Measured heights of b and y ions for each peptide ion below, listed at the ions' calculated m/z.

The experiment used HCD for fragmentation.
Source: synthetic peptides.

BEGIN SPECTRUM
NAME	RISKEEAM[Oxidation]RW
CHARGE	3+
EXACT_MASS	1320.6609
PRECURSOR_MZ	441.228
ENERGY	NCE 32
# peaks
205.10,230 = y(1)
243.16,80 = b(4)++
270.19,320 = b(2)
307.68,669 = b(5)++
357.22,879 = b(3)
361.20,260 = y(2)
372.21,280 = b(6)++
485.32,999 = b(4)
508.23,210 = y(3)
579.27,490 = y(4)
614.36,140 = b(5)
708.31,280 = y(5)
837.36,100 = y(6)
END SPECTRUM

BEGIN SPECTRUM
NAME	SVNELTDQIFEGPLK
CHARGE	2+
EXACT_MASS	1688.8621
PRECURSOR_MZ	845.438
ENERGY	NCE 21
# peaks
147.11,110 = y(1)
187.11,100 = b(2)
260.20,10 = y(2)
301.15,140 = b(3)
357.25,110 = y(3)
414.27,500 = y(4)
430.19,400 = b(4)
543.28,290 = b(5)
630.85,30 = y(11)++
644.33,120 = b(6)
690.38,470 = y(6)
695.37,20 = y(12)++
752.39,509 = y(13)++
759.35,70 = b(7)
801.92,10 = y(14)++
803.47,180 = y(7)
887.41,90 = b(8)
931.52,150 = y(8)
1000.49,170 = b(9)
1046.55,390 = y(9)
1147.60,999 = y(10)
1260.68,350 = y(11)
1276.61,110 = b(11)
1333.63,30 = b(12)
1389.73,110 = y(12)
1503.77,80 = y(13)
1543.76,50 = b(14)
END SPECTRUM

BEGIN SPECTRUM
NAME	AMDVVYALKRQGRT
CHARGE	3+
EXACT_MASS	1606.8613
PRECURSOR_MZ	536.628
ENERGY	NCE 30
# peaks
203.08,110 = b(2)
318.11,190 = b(3)
417.18,40 = b(4)
429.77,10 = y(7)++
465.29,50 = y(8)++
546.82,270 = y(9)++
596.35,440 = y(10)++
645.89,240 = y(11)++
703.40,999 = y(12)++
768.92,70 = y(13)++
END SPECTRUM

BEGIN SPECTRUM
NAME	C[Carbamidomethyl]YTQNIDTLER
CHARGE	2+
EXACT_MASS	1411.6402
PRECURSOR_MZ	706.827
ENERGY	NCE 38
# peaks
175.12,549 = y(1)
304.16,140 = y(2)
324.10,370 = b(2)
417.25,140 = y(3)
425.15,380 = b(3)
518.29,999 = y(4)
553.21,20 = b(4)
633.32,609 = y(5)
746.40,310 = y(6)
860.45,539 = y(7)
988.51,270 = y(8)
1089.55,689 = y(9)
1252.62,50 = y(10)
END SPECTRUM

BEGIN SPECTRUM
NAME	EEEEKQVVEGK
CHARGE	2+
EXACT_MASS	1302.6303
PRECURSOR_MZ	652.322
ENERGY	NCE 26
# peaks
147.11,120 = y(1)
204.13,999 = y(2)
259.09,280 = b(2)
333.18,529 = y(3)
388.14,140 = b(3)
394.24,40 = y(7)++
432.25,320 = y(4)
458.76,100 = y(8)++
486.24,10 = b(8)++
517.18,120 = b(4)
523.28,490 = y(9)++
531.31,190 = y(5)
587.80,400 = y(10)++
645.27,70 = b(5)
659.37,380 = y(6)
773.33,90 = b(6)
787.47,310 = y(7)
872.40,210 = b(7)
916.51,250 = y(8)
971.47,260 = b(8)
1045.55,220 = y(9)
1100.51,370 = b(9)
1157.53,70 = b(10)
END SPECTRUM

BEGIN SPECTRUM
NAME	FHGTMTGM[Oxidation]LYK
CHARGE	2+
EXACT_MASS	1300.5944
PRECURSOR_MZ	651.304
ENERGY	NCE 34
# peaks
147.11,290 = y(1)
285.13,999 = b(2)
310.18,400 = y(2)
342.16,100 = b(3)
423.26,180 = y(3)
577.77,170 = y(10)++
627.32,50 = y(5)
728.36,60 = y(6)
732.31,110 = b(7)
859.41,50 = y(7)
879.35,90 = b(8)
960.45,60 = y(8)
992.43,60 = b(9)
1017.47,380 = y(9)
END SPECTRUM

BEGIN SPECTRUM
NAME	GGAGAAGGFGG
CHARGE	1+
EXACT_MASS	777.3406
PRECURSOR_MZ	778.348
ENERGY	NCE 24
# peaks
186.09,20 = b(3)
243.11,50 = b(4)
280.13,90 = y(3)
314.15,300 = b(5)
337.15,40 = y(4)
385.18,929 = b(6)
394.17,330 = y(5)
442.20,380 = b(7)
465.21,809 = y(6)
499.23,509 = b(8)
536.25,150 = y(7)
593.27,260 = y(8)
646.29,999 = b(9)
664.30,130 = y(9)
703.32,290 = b(10)
721.33,20 = y(10)
END SPECTRUM

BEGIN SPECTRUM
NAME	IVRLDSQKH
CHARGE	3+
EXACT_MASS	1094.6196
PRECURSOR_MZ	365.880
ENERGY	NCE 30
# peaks
156.08,999 = y(1)
213.16,10 = b(2)
250.13,80 = y(4)++
284.17,60 = y(2)
369.26,40 = b(3)
442.24,110 = y(7)++
491.78,579 = y(8)++
499.26,50 = y(4)
597.37,90 = b(5)
614.29,10 = y(5)
684.40,20 = b(6)
727.37,20 = y(6)
812.46,20 = b(7)
END SPECTRUM

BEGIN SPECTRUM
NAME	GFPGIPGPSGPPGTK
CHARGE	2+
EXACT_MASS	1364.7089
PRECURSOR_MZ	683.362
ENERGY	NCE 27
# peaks
359.17,110 = b(4)
370.70,10 = y(8)++
447.74,170 = y(10)++
472.26,210 = b(5)
499.29,20 = y(5)
504.28,20 = y(11)++
556.31,10 = y(6)
581.32,370 = y(13)++
740.39,30 = y(8)
797.42,30 = y(9)
894.47,999 = y(10)
1064.57,20 = y(12)
1161.63,30 = y(13)
END SPECTRUM